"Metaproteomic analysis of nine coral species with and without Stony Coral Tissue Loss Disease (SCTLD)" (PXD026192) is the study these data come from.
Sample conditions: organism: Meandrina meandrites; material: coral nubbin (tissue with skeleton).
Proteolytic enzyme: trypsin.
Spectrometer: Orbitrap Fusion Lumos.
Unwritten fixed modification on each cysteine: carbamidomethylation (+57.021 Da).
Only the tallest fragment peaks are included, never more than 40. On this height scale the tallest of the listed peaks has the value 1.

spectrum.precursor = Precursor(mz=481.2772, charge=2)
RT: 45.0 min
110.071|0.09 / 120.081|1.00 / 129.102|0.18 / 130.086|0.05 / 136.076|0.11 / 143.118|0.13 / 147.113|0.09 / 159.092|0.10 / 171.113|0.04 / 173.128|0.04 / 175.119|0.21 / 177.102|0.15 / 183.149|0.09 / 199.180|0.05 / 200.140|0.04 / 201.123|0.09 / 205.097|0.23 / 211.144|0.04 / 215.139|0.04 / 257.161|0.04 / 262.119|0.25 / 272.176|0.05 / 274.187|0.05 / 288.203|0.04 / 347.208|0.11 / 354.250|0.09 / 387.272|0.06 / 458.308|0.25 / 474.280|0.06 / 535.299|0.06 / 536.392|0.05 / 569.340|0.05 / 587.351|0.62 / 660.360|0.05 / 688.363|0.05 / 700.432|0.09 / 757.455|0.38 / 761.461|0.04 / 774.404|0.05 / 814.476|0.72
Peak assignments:
120.081 imm. F
814.476 y8+
587.351 y5+
757.455 y7+
262.119 b3+
458.308 y4+
205.097 b2+
175.119 y1+
177.102 a2+
143.118 internal GI-CO
700.432 y6+
387.272 y3+
274.187 y2+
688.363 b7+
569.340 y5-H2O+
257.161 y2-NH3+
171.113 internal GI
Shortlist:
1. FGGIEALVR	secure, 99%
PTMs: none | Elemental formula: C44H72N12O12 | Precursor error: +0.6 ppm | Share of listed intensity explained: 73% | Bond coverage: 8 of 8 | Observed mass: 960.540 Da | Order not fixed by the main ion series: none